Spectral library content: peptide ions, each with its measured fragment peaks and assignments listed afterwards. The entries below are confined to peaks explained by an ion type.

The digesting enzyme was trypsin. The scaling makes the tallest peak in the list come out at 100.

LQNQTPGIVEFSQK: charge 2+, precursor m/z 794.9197
120.081: 8 [immonium F]
129.102: 95 [y1-H2O]
147.110: 14 [y1]
344.159: 9 [internal NQT]
356.193: 6 [b3]
362.204: 6 [y3]
509.273: 12 [y4]
638.314: 15 [y5]
643.344: 5 [internal PGIVEF]
737.385: 15 [y6]
907.490: 10 [y8]
986.525: 7 [y9-H2O]
1004.542: 100 [y9]
1105.592: 22 [y10]
1216.619: 5 [y11-NH3]
1347.689: 16 [y12]
Confidence: very high, 99%

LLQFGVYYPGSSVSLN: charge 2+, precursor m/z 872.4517
101.071: 15 [immonium Q]
133.061: 54 [y1]
136.075: 11 [immonium Y]
173.128: 28 [internal SL-CO]
199.180: 10 [a2]
201.125: 21 [internal SL]
227.174: 11 [b2]
246.145: 20 [y2]
304.166: 10 [internal FGV]
329.145: 8 [internal PGSS]
355.234: 24 [b3]
428.214: 17 [internal PGSSV]
432.226: 9 [internal QFGV]
515.246: 16 [internal PGSSVS]
559.324: 8 [b5]
658.389: 22 [b6]
760.383: 100 [y8]
821.453: 28 [b7]
923.449: 19 [y9]
984.519: 39 [b8]
Confidence: very high, 99%

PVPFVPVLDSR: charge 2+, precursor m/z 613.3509
120.081: 16 [immonium F]
169.133: 36 [a2]
175.119: 3 [y1]
197.128: 15 [b2]
217.134: 22 [internal PF-CO]
245.130: 52 [internal PF]
262.151: 21 [y2]
310.212: 1 [internal PVL]
344.197: 19 [internal VPF]
425.241: 3 [internal PVLD]
441.249: 3 [b4]
540.313: 1 [b5]
589.330: 2 [y5]
669.360: 4 [y6-NH3]
686.383: 100 [y6]
768.424: 2 [y7-NH3]
785.450: 24 [y7]
932.519: 15 [y8]
1029.572: 71 [y9]
Confidence: very high, 99%